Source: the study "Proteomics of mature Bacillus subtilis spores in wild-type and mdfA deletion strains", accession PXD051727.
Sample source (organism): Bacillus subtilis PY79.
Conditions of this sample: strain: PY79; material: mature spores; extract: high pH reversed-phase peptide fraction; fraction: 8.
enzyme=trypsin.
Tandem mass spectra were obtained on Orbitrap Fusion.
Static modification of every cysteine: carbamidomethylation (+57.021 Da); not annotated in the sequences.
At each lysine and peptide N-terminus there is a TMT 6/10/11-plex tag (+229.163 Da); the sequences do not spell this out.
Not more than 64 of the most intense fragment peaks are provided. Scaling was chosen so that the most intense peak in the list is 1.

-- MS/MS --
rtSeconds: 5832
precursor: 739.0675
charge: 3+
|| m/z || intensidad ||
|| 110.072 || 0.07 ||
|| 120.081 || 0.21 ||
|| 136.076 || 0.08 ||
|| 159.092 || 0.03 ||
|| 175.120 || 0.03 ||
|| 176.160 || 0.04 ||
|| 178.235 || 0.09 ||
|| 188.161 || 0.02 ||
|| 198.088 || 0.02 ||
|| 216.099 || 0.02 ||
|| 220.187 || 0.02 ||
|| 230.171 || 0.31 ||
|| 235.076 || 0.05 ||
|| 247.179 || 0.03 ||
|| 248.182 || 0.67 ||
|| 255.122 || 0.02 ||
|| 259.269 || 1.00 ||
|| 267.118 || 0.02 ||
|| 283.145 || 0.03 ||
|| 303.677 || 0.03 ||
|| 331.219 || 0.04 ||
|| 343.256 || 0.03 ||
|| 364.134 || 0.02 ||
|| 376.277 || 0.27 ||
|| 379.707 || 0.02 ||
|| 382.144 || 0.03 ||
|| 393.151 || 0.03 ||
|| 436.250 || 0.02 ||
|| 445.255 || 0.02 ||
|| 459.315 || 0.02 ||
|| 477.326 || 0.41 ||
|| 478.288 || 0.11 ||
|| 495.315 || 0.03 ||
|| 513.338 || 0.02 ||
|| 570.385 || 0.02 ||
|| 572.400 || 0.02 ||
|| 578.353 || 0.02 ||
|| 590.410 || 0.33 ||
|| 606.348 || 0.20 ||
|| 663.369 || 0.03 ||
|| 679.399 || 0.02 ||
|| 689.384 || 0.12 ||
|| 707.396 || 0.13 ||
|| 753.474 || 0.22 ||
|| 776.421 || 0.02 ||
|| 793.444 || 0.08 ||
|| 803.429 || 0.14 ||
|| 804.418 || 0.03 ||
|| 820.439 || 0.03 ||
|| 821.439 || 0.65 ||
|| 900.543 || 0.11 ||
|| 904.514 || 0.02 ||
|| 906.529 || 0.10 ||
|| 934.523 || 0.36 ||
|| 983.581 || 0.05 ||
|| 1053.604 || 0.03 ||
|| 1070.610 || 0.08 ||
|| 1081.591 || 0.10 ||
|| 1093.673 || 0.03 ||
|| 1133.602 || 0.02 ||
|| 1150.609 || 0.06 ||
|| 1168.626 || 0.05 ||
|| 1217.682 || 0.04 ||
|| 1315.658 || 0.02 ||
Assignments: 120.081 imm. F | 136.076 imm. Y | 198.088 int(TN-H2O) | 216.099 int(TN) | 230.171 tag ion | 235.076 int(SM[+15.9949]) | 331.219 b1 | 364.134 int(FSM[+15.9949]-H2O) | 376.277 y1 | 382.144 int(FSM[+15.9949]) | 459.315 y2-H2O | 477.326 y2 | 478.288 b2 | 572.400 y3-H2O | 578.353 a3 | 590.410 y3 | 606.348 b3 | 679.399 a4 | 689.384 b4-H2O | 707.396 b4 | 753.474 y4 | 793.444 a5 | 803.429 b5-H2O | 804.418 b5-NH3 | 821.439 b5 | 900.543 y5 | 906.529 a6 | 934.523 b6 | 983.581 y6-CH4SO | 1053.604 a7 | 1070.610 y7-CH4SO | 1081.591 b7 | 1150.609 b8-H2O | 1168.626 b8 | 1217.682 y8-CH4SO | 1315.658 b9
Peptide candidates:
  TFQTNIFSM[+15.9949]FYLTK, probability 0.99
Precursor mass error: +0.3 ppm; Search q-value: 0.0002; Protein: Uncharacterized oxidoreductase YhxC (yhxC, P40397); Protein positions: 147-160; Organism: Bacillus subtilis